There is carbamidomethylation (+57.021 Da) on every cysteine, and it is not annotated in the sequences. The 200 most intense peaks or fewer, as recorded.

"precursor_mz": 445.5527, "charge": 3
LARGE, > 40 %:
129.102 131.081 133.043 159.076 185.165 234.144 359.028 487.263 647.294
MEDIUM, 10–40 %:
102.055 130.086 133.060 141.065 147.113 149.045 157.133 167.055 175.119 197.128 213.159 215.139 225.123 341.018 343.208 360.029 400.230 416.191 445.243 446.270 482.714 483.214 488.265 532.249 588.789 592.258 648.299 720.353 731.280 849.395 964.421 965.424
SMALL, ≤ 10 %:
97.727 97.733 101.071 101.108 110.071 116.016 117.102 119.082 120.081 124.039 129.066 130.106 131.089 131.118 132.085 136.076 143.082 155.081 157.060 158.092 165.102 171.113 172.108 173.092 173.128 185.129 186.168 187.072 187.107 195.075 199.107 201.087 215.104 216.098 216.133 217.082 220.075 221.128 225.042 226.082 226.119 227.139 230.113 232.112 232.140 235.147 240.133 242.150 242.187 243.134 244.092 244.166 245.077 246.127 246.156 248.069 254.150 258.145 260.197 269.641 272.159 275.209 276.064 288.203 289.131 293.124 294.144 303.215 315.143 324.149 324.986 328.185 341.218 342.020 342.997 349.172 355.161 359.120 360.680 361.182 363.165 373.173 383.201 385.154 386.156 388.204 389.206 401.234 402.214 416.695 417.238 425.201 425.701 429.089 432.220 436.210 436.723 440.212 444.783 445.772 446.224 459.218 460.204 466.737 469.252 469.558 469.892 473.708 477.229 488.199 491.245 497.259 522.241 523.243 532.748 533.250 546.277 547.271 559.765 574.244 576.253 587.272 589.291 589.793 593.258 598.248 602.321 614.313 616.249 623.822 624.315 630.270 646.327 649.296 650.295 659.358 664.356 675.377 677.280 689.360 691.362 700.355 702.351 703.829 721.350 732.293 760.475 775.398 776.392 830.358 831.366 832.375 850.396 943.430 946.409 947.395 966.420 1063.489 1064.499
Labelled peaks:
ion	m/z
immonium Q	101.071
immonium K	101.108
immonium E	102.055
y1-H2O	129.102
y1-NH3	130.086
y1-H2O isotope	130.106
a2	131.081
y1-NH3 isotope	131.089
a2 isotope	132.085
b2-H2O	141.065
y1	147.113
b2	159.076
y2-H2O	216.133
y4-H2O 2+	230.113
y2	234.144
y2 isotope	235.147
a3	244.166
b3-H2O	254.150
b3	272.159
int(LVD)	328.185
y3	349.172
int(DEK-H2O)	355.161
int(DQD)	359.120
y6 2+	360.680
int(DEK)	373.173
y7-H2O 2+	416.191
y7-H2O 2+ isotope	416.695
y7 2+	425.201
y7 2+ isotope	425.701
y4-H2O	459.218
y4-NH3	460.204
y8-H2O 2+	473.708
y4	477.229
y8 2+	482.714
y8 2+ isotope	483.214
int(DEKD)	488.199
y9 2+	532.249
y9 2+ isotope	532.748
y9 2+ 2nd isotope	533.250
y5-H2O	574.244
y10 2+	588.789
y10 2+ isotope	589.291
y10 2+ 2nd isotope	589.793
y5	592.258
y5 isotope	593.258
y11 2+	624.315
y6	720.353
y6 isotope	721.350
y7	849.395
y7 isotope	850.396
y8-H2O	946.409
y8-NH3	947.395
y8	964.421
y8 isotope	965.424
y8 2nd isotope	966.420
y9	1063.489
y9 isotope	1064.499
Peptide matches:
1) SALVDEKDQDSK - very strong
Mods: none; Chemical formula: C54H91N15O24; Monoisotopic mass: 1333.6361 Da; Precursor error: +0.1 ppm; Share of listed intensity explained: 39%; Bonds covered: 11 of 11; Organism: Mus musculus; Observed mass: 1333.636 Da; Order taken from the database: none

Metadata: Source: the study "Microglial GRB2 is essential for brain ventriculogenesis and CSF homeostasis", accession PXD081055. The sample analysed here came from Mus musculus. Enzymatic digestion was performed using trypsin. MS instrument: Q Exactive Plus | fragmentation: HCD.